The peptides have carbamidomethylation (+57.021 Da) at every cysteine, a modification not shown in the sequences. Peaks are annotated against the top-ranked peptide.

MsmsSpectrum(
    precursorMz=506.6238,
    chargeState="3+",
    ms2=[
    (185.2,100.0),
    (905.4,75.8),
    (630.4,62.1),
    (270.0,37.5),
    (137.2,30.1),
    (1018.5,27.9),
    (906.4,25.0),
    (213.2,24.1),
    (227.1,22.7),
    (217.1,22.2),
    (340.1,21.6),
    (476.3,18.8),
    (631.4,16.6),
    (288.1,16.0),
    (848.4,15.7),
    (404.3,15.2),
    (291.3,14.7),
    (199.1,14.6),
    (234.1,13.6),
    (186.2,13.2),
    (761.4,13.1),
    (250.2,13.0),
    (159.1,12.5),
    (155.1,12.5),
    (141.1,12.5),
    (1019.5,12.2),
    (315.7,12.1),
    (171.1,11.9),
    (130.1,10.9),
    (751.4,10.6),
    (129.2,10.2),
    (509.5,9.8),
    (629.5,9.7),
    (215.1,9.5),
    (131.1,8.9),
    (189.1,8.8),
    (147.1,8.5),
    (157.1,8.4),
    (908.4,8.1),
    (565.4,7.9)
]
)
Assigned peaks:
y1 +K[Label:13C(6)15N(2)]	155.1
y2 +K[Label:13C(6)15N(2)]	291.3
y3 +L	404.3
y5 +PE	630.4
y5++	315.7
y6 +M	761.4
y7 +S	848.4
y8 +G	905.4
y9 +L	1018.5
b2 +VI	213.2
y1-H2O	137.2
y10-H2O++	565.4
a2	185.2
y5 13C	631.4
y8 13C	906.4
y9 13C	1019.5
Sequence: VIASELGSMPELK[Label:13C(6)15N(2)]K[Label:13C(6)15N(2)] (0.99)
Molecular formula: C54[13C]12H116N12[15N]4O21S | Calculated mass: 1516.8506 Da | Explained intensity: 58% | Bond coverage: 9 of 13 | Species: Homo sapiens | Residues the ladder does not order: V1-I2, A3-E5, P10-E11

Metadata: Material from Homo sapiens was analysed. These spectra were measured on Orbitrap Fusion. Fragment m/z values are accurate only to about 0.5.